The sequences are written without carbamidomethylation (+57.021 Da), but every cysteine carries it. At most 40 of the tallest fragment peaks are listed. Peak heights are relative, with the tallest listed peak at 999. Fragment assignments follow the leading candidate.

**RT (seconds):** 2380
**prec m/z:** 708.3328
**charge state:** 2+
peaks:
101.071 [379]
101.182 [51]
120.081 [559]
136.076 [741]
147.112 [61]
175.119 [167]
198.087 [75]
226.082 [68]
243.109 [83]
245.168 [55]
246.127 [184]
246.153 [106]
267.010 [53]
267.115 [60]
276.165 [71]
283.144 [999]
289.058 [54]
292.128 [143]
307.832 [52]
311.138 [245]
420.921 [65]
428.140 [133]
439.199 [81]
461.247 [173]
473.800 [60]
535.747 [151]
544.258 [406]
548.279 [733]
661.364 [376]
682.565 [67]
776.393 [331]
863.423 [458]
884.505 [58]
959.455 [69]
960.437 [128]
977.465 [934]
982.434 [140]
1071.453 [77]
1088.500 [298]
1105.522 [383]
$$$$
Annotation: 283.144 = a2 | 977.465 = y9 | 136.076 = Imm-Y | 548.279 = y5 | 120.081 = Imm-F | 863.423 = y8 | 544.258 = y10-H2O++ | 1105.522 = y10 | 101.071 = Imm-Q | 661.364 = y6 | 776.393 = y7 | 1088.500 = y10-NH3 | 311.138 = b2 | 461.247 = y4 | 175.119 = y1 | 292.128 = int. YQ | 960.437 = y9-NH3 | 246.153 = y2 | 243.109 = int. QN | 439.199 = b3 | 959.455 = y9-H2O
Possible peptides:
1) FYQNSDISSQAR (near certain, 99%)
Modifications: none
Monoisotopic mass: 1414.6477 Da
Precursor error: +2.4 ppm
Explained intensity: 84%
Bond coverage: 9 of 11

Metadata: Material from Marchantia polymorpha was analysed. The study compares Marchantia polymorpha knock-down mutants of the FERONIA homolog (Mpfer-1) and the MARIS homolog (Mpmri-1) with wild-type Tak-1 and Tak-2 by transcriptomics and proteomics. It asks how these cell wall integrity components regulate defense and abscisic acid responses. Protease used: trypsin. Instrument: Q Exactive Plus; fragmentation: HCD.